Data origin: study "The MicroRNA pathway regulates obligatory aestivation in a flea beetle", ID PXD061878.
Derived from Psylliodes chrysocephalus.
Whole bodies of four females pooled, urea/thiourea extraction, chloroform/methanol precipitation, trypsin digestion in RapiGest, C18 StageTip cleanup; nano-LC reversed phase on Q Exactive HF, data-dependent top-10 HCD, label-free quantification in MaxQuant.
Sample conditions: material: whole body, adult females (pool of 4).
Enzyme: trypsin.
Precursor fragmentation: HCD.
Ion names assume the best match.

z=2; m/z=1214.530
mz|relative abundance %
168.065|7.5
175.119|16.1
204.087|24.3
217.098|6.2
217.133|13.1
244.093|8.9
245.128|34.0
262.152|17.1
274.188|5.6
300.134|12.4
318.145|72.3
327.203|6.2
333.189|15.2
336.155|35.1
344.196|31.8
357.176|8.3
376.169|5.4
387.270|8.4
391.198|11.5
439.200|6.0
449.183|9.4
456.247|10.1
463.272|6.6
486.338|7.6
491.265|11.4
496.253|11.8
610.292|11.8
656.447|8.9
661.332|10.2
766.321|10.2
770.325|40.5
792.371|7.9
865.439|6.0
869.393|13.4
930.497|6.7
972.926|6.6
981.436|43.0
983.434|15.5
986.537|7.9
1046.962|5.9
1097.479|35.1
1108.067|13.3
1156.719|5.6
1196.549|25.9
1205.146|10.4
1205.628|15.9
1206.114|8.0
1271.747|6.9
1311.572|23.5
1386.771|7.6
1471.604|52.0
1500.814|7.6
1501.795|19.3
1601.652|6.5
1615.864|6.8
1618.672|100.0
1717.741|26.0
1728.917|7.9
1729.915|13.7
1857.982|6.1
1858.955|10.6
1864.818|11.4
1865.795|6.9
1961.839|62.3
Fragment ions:
mz,ion
175.119,y1
217.098,b2-H2O
245.128,y2-NH3
262.152,y2
318.145,b3-H2O
333.189,y3
336.155,b3
344.196,internal PFV
376.169,internal MPF
449.183,b4-H2O
491.265,internal PFVF
496.253,y4
610.292,y5
766.321,internal PFVFC[Carbamidomethyl]D
770.325,y6
792.371,b7-H2O
869.393,y7
972.926,y16-NH3 2+
981.436,y16 2+
983.434,y8
1046.962,y17 2+
1097.479,y9
1196.549,y10
1311.572,y11
1471.604,y12
1601.652,y13-NH3
1618.672,y13
1717.741,y14
1864.818,y15
Top hit: FSTMPFVFC[Carbamidomethyl]DVNNVC[Carbamidomethyl]NYASR
Estimated probability: 0.99
Close rivals: -
Molecular formula: C106H154N28O32S3 | Bond coverage: 17 of 19 | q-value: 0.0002 | Organism: Psylliodes chrysocephalus